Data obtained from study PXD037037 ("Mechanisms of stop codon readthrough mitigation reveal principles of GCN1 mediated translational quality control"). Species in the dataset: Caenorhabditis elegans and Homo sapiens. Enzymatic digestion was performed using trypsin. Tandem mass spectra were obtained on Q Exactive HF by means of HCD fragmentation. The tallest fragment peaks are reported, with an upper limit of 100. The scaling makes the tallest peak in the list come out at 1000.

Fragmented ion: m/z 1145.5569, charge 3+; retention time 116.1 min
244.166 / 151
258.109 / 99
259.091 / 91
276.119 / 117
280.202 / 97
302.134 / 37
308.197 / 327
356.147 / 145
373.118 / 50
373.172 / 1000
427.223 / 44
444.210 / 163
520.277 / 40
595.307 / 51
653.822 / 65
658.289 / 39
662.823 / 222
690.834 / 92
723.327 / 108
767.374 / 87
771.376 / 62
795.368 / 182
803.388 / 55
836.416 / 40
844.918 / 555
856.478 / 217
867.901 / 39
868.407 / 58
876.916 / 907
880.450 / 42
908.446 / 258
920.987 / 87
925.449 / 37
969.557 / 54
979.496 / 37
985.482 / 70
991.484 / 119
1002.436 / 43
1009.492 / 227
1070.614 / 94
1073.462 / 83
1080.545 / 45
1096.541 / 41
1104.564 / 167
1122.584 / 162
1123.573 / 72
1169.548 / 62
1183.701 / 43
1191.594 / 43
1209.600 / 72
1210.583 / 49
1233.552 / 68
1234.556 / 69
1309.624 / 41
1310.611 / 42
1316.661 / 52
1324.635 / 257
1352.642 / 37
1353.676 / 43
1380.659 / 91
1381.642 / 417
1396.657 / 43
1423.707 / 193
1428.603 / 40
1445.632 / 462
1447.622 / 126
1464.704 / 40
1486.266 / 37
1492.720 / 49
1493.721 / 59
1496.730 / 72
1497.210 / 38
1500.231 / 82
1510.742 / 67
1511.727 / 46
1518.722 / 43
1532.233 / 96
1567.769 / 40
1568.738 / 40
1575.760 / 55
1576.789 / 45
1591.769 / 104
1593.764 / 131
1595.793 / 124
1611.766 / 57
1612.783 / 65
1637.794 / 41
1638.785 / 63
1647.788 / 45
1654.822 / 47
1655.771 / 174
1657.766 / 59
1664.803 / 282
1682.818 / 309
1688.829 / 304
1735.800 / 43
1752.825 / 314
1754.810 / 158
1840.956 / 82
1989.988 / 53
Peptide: LTNAEEHLTISDVSTAPPIPDTM(ox)RQEQAPQE 0.99
Calculated mass: 3433.6307 Da
Intensity explained: 73%
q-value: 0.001
Source protein: RNA polymerase II transcription factor SIII p18 subunit (elb-1, G5ECR7)
Measured neutral mass: 3433.649 Da
Residues the ladder does not order: L1-H7, P18-I19, P20-D21, T22-M23, R24-Q27, Q30-E31
Fragment ions:
373.17 y3
876.92 y15(2+)
844.92 y15-64(2+)
1445.63 y12
1381.64 y12-64
308.20 PPI internal
1752.83 y15
1682.82 b16
1688.83 y15-64
1664.80 b16-18
908.45 b8
1324.64 b12
1009.49 b9
662.82 b12(2+)
1423.71 b13
795.37 b7
1655.77 y14
1104.56 b10-18
444.21 y4
1122.58 b10
356.15 y3-17
1593.76 b15-18
991.48 b9-18
276.12 y2
723.33 y12(2+)
1591.77 y14-64
258.11 y2-18
1380.66 y25-17(2+)
259.09 y2-17
1209.60 b11
985.48 y8
1234.56 y10 13C
1233.55 y10
1510.74 b14
653.82 b12-18(2+)
1169.55 y10-64
1493.72 b14-17
868.41 y15-17(2+)
1611.77 b15
1989.99 b19
1492.72 b14-18
1654.82 a16
1191.59 b11-18
1735.80 y15-17
880.45 a8
520.28 PPIPD internal
1428.60 y12-17
867.90 y15-18(2+)
302.13 SDV internal